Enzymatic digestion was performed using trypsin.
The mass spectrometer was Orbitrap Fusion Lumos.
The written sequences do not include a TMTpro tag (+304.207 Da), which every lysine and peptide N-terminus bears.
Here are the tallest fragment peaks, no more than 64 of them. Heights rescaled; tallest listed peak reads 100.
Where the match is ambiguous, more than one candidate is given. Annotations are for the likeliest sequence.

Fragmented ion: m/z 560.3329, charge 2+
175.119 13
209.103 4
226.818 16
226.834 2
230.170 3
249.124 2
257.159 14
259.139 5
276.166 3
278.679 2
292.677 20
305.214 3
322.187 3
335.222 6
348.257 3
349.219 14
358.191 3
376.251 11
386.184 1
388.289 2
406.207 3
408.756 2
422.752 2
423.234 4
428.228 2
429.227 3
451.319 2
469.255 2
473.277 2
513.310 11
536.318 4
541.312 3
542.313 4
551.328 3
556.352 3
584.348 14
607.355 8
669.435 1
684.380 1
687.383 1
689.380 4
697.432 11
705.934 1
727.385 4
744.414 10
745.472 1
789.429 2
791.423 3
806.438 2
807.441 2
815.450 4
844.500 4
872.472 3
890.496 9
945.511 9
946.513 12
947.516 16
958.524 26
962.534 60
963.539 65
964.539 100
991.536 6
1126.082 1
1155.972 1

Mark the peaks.
175.119 y1 +R; 276.166 y2 +T; 423.234 y3 +F; 536.318 y4 +L; 607.355 y5 +A; 744.414 y6 +H; 376.251 b1 +A; 513.310 b2 +H; 584.348 b3 +A; 697.432 b4 +L; 349.219 b4++; 844.500 b5 +F; 422.752 b5++; 473.277 b6++ +T; 259.139 y2-NH3; 406.207 y3-NH3; 727.385 y6-NH3; 348.257 a1; 556.352 a3; 669.435 a4; 551.328 precursor-H2O++; 322.187 int(HAL); 469.255 int(HALF); 305.214 intact tag

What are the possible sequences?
{"AHALFTR": "near certain, 99%"}

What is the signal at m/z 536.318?
mz=536.318; ion=y4; description=the last 4 residues (LFTR), charge 1+

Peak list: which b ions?
b1, b2, b3, b4, b5 and b6.

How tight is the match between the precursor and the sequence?
The deviation from the calculated m/z of 560.3333 is -0.8 ppm.